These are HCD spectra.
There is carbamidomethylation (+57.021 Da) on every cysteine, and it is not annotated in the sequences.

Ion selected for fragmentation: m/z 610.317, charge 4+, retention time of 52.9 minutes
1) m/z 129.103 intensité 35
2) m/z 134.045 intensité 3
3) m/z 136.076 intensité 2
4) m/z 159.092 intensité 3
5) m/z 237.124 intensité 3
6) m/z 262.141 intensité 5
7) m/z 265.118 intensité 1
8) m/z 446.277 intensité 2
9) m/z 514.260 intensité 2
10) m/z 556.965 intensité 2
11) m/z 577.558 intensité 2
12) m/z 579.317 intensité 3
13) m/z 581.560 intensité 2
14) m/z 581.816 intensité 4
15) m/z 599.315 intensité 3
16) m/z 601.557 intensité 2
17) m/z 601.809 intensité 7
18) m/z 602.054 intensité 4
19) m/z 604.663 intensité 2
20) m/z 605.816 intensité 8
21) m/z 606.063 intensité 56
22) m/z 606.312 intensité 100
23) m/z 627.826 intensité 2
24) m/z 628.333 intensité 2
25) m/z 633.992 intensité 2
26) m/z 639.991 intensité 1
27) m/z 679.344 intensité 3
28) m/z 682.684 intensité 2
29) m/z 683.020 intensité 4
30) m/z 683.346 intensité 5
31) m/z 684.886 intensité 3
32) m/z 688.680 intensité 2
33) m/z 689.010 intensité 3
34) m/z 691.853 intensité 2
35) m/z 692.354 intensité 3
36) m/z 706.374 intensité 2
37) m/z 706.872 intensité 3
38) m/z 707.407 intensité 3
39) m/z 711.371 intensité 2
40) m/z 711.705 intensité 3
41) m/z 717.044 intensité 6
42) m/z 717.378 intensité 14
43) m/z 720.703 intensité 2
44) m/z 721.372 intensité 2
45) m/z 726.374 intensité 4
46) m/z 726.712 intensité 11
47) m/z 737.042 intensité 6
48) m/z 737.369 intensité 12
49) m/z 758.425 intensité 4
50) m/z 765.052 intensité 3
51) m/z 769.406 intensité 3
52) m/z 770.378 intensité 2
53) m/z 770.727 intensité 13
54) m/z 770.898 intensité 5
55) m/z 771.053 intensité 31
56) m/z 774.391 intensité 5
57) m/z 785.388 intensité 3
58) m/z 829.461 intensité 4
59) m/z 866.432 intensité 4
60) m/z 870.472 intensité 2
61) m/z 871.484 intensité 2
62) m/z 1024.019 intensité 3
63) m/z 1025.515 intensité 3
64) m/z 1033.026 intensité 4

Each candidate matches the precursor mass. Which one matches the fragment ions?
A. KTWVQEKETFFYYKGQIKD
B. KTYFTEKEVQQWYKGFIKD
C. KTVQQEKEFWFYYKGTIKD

The answer is B.

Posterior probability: 0.99
Matched peaks: y1 at 134.045 | imm Y at 136.076 | imm W at 159.092 | y2 at 262.141 | int. KGFI at 446.277 | b8^2+ at 514.260 | y13^3+ at 556.965 | y5 at 579.317 | prec-18^4+ at 605.816 | prec-17^4+ at 606.063 | prec-17^4+ isotope at 606.312 | b10^2+ at 627.826 | b10^2+ isotope at 628.333 | y16^3+ at 682.684 | y16^3+ isotope at 683.020 | b11-17^2+ at 683.346 | b16^3+ at 688.680 | b16^3+ isotope at 689.010 | b11^2+ at 691.853 | b11^2+ isotope at 692.354 | y11^2+ at 706.374 | y11^2+ isotope at 706.872 | y6 at 707.407 | b17^3+ at 726.374 | b17^3+ isotope at 726.712 | y17^3+ at 737.042 | b6 at 770.378 | y18^3+ at 770.727 | y12^2+ at 770.898 | b13^2+ at 866.432 | y7 at 870.472 | b16-17^2+ at 1024.019